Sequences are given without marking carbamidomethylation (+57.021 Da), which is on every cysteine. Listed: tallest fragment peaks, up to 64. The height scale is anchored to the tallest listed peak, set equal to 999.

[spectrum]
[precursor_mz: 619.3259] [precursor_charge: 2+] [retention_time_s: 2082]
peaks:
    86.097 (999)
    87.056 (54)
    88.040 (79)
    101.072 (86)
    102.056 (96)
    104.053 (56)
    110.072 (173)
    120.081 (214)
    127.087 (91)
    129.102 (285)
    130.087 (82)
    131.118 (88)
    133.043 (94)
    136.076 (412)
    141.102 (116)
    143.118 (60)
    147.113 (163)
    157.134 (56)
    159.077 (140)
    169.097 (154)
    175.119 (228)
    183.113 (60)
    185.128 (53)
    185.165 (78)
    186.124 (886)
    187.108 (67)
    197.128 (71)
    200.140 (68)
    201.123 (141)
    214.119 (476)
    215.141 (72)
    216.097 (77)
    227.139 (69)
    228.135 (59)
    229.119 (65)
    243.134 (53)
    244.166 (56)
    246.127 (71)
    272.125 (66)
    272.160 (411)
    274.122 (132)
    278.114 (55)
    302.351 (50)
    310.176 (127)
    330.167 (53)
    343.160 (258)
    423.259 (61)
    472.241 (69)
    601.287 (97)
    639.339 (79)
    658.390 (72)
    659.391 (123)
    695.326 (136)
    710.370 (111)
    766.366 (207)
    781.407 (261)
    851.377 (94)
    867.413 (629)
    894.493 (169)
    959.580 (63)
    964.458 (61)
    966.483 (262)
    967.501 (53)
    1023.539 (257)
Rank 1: TGLVTANQFMR - 0.90
Mods: none
Formula: C53H88N16O16S
Calculated monoisotopic mass: 1236.6285 Da
Mass error: +7.1 ppm
Explained intensity: 35%
Bonds covered: 6 of 10
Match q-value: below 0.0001
Observed mass: 1236.637 Da
Residues whose order the peaks leave open: T1-G2, N7-M10
Labelled peaks: 86.097 imm L/I, 87.056 imm N, 101.072 imm Q, 104.053 imm M, 120.081 imm F, 159.077 b2, 175.119 y1, 244.166 a3, 272.160 b3, 639.339 b7-H2O, 695.326 y5, 766.366 y6, 867.413 y7, 966.483 y8
Likely interfering peptide: NVEIAASEIYK, 2+, precursor 618.83. Ions: 147.113 y1, 214.119 b2, 310.176 y2, 343.160 b3, 423.259 y3, 710.370 y6, 781.407 y7, 894.493 y8, 1023.539 y9

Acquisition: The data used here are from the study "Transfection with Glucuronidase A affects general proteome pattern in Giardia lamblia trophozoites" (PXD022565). Species of origin: Giardia duodenalis assemblage B. Experimental condition: strain: WBC6; material: trophozoites; genotype: wild type (untransfected); medium: modified TYI-S-33. The peptides result from digestion with trypsin. The spectra come from Q Exactive HF, and fragmentation was by HCD.